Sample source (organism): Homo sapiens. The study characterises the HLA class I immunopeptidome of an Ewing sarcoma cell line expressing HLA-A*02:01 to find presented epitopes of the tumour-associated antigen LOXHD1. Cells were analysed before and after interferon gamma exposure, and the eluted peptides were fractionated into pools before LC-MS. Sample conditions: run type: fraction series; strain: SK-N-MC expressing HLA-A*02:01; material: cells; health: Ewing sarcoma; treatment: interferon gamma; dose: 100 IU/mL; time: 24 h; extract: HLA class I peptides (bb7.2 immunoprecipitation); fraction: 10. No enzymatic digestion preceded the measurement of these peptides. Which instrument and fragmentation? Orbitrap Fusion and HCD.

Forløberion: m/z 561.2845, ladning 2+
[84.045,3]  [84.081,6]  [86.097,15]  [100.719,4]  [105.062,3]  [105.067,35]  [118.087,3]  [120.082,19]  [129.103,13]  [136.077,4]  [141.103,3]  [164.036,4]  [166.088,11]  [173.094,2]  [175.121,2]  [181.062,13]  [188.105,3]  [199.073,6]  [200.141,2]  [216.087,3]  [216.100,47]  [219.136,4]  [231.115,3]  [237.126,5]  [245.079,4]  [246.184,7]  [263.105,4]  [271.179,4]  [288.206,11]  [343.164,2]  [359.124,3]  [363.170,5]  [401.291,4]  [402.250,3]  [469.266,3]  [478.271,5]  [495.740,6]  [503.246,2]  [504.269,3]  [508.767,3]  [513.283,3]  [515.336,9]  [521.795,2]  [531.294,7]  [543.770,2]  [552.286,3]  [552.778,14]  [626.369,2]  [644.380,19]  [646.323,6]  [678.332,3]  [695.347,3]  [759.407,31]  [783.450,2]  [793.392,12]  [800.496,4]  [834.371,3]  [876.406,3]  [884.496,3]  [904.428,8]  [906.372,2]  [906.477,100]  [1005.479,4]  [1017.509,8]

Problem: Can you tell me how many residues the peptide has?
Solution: A total of 9 residues.

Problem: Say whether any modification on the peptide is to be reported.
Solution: No, none to report.

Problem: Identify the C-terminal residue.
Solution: It is leucine or isoleucine (L/I).

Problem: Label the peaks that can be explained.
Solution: imm E-H2O at 84.045; imm L/I at 86.097; imm F at 120.082; a2 at 188.105; b2-NH3 at 199.073; b2 at 216.100; internal DE at 245.079; internal FD at 263.105; y2-NH3 at 271.179; y2 at 288.206; internal DEN at 359.124; b3 at 363.170; y3 at 401.291; b8 2+ at 495.740; y8-H2O 2+ at 508.767; internal ENIR at 513.283; y4 at 515.336; precursor-H2O 2+ at 552.286; precursor-NH3 2+ at 552.778; y5-H2O at 626.369; y5 at 644.380; y6 at 759.407; b7 at 834.371; y7 at 906.477; y8-NH3 at 1017.509

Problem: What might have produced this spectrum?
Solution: SQFDENIRI
How sure: 0.99
Other candidates: none

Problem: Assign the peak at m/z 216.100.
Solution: The signal at m/z 216.100 corresponds to b2, namely the first 2 residues (SQ), charge 1+.